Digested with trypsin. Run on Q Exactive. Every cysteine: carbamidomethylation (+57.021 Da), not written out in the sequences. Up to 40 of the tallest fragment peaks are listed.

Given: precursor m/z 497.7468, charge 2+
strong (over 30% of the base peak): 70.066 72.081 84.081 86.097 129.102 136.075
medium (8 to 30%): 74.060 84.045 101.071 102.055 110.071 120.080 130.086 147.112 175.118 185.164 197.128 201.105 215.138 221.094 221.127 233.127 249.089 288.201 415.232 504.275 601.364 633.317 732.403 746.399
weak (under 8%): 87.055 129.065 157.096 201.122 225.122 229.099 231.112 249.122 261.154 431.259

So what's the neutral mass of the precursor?
Subtract 1.00728 from the m/z and multiply the result by 2: 993.479 Da.

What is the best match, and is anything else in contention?
M[Oxidation]TLESELR
Probability: 0.99

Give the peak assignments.
y1: 175.118
y2: 288.201
y4: 504.275
y5: 633.317
y6: 746.399
b2: 249.089
a2: 221.094
imm. T: 74.060
imm. E-H2O: 84.045
imm. L/I: 86.097
imm. E: 102.055

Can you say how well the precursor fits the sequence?
Using the theoretical m/z of 497.7473, one obtains an error of -1.1 ppm.